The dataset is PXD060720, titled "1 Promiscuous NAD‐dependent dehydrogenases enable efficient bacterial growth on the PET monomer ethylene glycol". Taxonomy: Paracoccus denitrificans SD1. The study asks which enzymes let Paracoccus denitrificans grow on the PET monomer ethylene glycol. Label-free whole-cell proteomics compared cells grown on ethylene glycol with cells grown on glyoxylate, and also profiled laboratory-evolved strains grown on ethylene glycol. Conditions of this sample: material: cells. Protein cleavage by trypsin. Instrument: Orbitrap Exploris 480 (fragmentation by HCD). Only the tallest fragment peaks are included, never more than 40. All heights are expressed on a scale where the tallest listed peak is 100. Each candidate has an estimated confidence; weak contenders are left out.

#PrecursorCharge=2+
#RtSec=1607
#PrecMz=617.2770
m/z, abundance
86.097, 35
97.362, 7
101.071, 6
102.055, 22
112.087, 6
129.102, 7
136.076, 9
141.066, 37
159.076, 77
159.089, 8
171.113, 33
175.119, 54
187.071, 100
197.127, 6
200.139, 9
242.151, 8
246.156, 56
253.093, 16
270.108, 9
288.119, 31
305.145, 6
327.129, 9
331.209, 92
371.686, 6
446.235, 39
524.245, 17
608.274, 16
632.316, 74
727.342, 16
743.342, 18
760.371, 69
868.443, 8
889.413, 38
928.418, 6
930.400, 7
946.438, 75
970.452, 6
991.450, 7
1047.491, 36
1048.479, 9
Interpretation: GETGEQWDGVR
Match confidence: 0.99
Molecular formula: C51H76N16O20
Precursor error: -2.2 ppm
Matched intensity: 74%
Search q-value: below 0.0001
Measured neutral mass: 1232.539 Da
Residues whose order the peaks leave open: G1-E2, G9-V10
Marked peaks: 175.119 (y1 +R) | 331.209 (y3 +GV) | 446.235 (y4 +D) | 632.316 (y5 +W) | 760.371 (y6 +Q) | 889.413 (y7 +E) | 946.438 (y8 +G) | 1047.491 (y9 +T) | 524.245 (y9^2) | 187.071 (b2 +GE) | 288.119 (b3 +T) | 743.342 (y6-NH3) | 371.686 (y6-H2O^2) | 928.418 (y8-H2O) | 270.108 (b3-H2O) | 327.129 (b4-H2O) | 159.076 (a2) | 608.274 (precursor-H2O^2) | 101.071 (imm Q) | 102.055 (imm E) | 112.087 (imm R-NH3) | 159.089 (imm W)